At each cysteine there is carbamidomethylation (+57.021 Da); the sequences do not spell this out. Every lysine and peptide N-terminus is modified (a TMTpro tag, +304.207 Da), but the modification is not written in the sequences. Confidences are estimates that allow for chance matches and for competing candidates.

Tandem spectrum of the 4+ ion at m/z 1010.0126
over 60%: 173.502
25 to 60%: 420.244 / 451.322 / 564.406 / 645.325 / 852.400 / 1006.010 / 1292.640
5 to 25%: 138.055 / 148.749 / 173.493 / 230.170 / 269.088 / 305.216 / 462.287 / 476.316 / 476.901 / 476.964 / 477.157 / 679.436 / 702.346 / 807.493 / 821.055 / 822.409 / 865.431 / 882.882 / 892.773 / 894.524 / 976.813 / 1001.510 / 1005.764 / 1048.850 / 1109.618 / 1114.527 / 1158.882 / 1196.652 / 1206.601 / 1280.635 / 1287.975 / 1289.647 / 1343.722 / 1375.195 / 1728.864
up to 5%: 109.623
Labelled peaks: 451.32 [y1]; 645.33 [b10²⁺]; 1006.01 [precursor-NH3⁴⁺ isotope]; 420.24 [b1]; 852.40 [b14²⁺]; 564.41 [y2]; 1005.76 [precursor-NH3⁴⁺]; 1206.60 [y29³⁺]; 894.52 [y5]; 1109.62 [y8]; 976.81 [b22³⁺]; 1196.65 [y9]; 1289.65 [b10]; 1343.72 [y10]; 679.44 [y3]; 822.41 [b18³⁺]; 807.49 [y4]; 702.35 [b11²⁺]; 305.22 [cleaved tag]
Peptide: DSRPSQAAGDNQGDEAKEQTFSGGTSQDIK (0.90)
Elemental formula: C149[13C]21H273N43[15N]6O63
Calculated monoisotopic mass: 4036.0191 Da
Mass error: +0.5 ppm
Explained intensity: 51%
Bonds covered: 13 of 29
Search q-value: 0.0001
From protein: Thyroid hormone receptor-associated protein 3 (Thrap3, Q569Z6)
Residues: 186-215
Taxon: Mus musculus
Measured neutral mass: 4036.021 Da

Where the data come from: Source species: Mus musculus. Proteolytic enzyme: trypsin. Spectra were recorded on Orbitrap Fusion using HCD fragmentation.